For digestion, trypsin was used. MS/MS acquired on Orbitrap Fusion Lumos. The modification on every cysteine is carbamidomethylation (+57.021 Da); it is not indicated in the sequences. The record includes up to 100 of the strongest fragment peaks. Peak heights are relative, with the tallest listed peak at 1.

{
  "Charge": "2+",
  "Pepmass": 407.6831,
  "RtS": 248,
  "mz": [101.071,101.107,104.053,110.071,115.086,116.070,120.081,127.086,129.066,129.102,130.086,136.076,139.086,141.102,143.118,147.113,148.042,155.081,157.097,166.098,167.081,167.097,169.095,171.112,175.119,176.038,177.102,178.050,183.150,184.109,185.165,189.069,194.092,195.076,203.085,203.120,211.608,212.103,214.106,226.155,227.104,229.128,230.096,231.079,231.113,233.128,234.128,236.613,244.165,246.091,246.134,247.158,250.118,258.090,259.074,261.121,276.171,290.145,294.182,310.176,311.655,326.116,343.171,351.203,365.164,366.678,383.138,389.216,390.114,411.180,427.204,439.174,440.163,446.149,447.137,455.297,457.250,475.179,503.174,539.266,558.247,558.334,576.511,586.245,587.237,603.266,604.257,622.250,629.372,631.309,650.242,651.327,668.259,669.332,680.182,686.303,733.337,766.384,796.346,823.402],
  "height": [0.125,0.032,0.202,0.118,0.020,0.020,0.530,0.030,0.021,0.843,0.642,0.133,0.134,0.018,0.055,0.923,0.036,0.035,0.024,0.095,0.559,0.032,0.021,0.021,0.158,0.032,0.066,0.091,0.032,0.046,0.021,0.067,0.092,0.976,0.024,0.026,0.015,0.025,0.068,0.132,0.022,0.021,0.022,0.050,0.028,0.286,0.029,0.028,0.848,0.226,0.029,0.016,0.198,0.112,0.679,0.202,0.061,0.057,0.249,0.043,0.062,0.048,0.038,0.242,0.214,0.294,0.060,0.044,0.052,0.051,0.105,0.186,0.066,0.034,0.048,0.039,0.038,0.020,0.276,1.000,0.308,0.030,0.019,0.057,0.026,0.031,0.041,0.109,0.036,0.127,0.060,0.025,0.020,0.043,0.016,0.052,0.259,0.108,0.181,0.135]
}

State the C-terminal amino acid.
Lysine, symbol K.

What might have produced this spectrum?
QM(+15.99)MGGFK (prob. 99%)

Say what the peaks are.
101.071: a1
101.107: imm. K
104.053: imm. M
120.081: imm. F
129.102: y1-H2O
130.086: y1-NH3
147.113: y1
212.103: b2-CH4SO
246.091: int. MGG
258.090: b2-H2O
259.074: b2-NH3
276.171: y2-H2O
294.182: y2
351.203: y3
390.114: b3-NH3
446.149: b4-H2O
447.137: b4-NH3
503.174: b5-H2O
539.266: y5
604.257: b6-CH4SO
650.242: b6-H2O
668.259: b6
686.303: y6

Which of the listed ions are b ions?
b6.

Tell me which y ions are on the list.
y1, y2, y3, y5 and y6.